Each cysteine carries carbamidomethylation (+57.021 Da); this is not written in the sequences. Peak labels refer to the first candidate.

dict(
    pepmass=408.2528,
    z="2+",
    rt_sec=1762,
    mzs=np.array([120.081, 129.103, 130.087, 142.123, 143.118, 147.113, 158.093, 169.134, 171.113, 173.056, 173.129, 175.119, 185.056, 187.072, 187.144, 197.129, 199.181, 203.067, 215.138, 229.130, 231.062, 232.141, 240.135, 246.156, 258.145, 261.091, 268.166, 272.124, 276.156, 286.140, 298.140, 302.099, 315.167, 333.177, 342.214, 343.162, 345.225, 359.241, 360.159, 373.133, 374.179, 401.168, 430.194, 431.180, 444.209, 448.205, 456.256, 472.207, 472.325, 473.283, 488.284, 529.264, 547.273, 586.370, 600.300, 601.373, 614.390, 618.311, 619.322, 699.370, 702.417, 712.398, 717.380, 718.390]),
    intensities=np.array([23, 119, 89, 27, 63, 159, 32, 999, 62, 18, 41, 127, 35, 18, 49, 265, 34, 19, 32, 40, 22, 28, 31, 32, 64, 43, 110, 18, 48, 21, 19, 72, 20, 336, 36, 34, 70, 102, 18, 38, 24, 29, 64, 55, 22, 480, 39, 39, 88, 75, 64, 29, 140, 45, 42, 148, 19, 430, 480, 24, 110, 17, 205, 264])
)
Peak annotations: y1 175.119; y2 246.156; y3 359.241; y4 472.325; y5 601.373; y6 702.417; b2 215.138; y1-NH3 158.093; y2-NH3 229.130; y3-NH3 342.214; b2-H2O 197.129; a2 187.144
Peptide call: LTEIIAR
ID confidence: 99%
Molecular formula: C36H66N10O11
Precursor mass error: -0.3 ppm
Backbone bonds with an ion: 6 of 6
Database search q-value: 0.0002
Observed mass: 814.491 Da
Stretches of unproven order: none
Probable co-eluting peptide: DDLQLGR, 2+, precursor 408.71. Ions: b2 231.062; y2 232.141; y3 345.225; b4 472.207; y4 473.283; y5 586.370

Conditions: Taxon: Moorella thermoacetica ATCC 39073. Proteins were proteolysed with trypsin. Instrument: Orbitrap Fusion Lumos, HCD.